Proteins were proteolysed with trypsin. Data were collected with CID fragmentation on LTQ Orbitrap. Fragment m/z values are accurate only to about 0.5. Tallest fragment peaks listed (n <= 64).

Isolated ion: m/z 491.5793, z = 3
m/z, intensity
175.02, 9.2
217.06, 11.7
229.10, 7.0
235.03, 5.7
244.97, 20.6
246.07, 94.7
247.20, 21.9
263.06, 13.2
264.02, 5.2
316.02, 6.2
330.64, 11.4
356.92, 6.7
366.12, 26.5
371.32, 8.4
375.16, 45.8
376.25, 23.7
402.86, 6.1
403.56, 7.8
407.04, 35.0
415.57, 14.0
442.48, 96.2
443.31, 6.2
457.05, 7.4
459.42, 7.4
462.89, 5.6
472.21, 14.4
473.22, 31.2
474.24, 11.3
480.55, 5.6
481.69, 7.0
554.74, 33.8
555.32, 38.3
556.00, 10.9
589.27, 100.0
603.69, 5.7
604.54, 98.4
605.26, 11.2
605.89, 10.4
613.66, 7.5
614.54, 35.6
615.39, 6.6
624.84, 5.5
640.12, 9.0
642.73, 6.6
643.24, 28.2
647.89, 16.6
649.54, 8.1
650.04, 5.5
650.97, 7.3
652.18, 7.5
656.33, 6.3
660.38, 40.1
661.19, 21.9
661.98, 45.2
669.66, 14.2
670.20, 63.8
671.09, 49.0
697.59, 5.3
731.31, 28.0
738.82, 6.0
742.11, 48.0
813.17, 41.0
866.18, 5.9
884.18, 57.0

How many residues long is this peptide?
14 amino acid residues.

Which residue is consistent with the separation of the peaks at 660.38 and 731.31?
A difference of 70.93 is observed; it matches alanine (A), residue mass 71.04.

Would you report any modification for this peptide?
No reportable modification.

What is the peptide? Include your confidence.
DEVDALVAAVDEAR (prob. 0.99)

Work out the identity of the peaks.
175.02 → y1
246.07 → y2
375.16 → y3
589.27 → y5
660.38 → y6
330.64 → y6^2+
731.31 → y7
366.12 → y7^2+
415.57 → y8^2+
472.21 → y9^2+
244.97 → b2
643.24 → b6
407.04 → b8^2+
442.48 → b9^2+
229.10 → y2-NH3
605.26 → b12-H2O^2+
217.06 → a2
316.02 → a3
614.54 → b12^2+ or y12^2+
661.19 → y6 isotope

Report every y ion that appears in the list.
y1, y2, y3, y5, y6, y7, y8 and y9.